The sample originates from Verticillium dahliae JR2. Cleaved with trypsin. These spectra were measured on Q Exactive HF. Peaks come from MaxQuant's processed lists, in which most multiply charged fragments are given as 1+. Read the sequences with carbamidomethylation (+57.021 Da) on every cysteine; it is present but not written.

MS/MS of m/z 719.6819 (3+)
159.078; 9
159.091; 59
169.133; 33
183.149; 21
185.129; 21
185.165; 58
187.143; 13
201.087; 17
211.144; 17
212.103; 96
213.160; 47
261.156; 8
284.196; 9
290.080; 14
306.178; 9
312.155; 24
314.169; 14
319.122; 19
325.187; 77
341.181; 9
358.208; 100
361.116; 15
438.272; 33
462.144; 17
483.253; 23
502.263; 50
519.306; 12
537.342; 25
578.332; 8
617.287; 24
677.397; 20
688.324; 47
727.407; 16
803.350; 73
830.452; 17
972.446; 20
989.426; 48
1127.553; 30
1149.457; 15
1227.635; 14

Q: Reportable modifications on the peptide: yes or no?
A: No, none to report.

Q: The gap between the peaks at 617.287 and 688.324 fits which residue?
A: The gap equals 71.037 and corresponds to alanine (A), which has a residue mass of 71.037.

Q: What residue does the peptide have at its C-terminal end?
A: K, that is, lysine.

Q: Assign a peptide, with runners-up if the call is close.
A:
#1 GTPNILVLAECWDADGSPNK (0.99)

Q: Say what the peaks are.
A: [(159.078, "b2"), (159.091, "imm W"), (185.129, "LA internal"), (185.165, "LV-CO internal"), (201.087, "AE internal"), (212.103, "PN internal"), (213.160, "LV internal"), (261.156, "y2"), (284.196, "VLA internal"), (290.080, "EC internal"), (314.169, "LAE internal"), (325.187, "PNI internal"), (341.181, "y3-NH3"), (358.208, "y3"), (361.116, "AEC internal"), (438.272, "PNIL internal"), (462.144, "CWD internal"), (483.253, "b5"), (502.263, "y5"), (537.342, "PNILV internal"), (578.332, "b6-H2O"), (617.287, "y6"), (677.397, "b7-H2O"), (688.324, "y7"), (803.350, "y8"), (989.426, "y9"), (1149.457, "y10")]

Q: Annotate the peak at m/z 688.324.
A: Peak m/z 688.324 -> y7: the last 7 residues (ADGSPNK), charge 1+.

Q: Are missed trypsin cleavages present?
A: The peptide contains none.

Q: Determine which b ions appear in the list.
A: b2 and b5.

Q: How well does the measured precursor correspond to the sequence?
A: Calculation gives m/z 719.6809, hence an error of +1.4 ppm.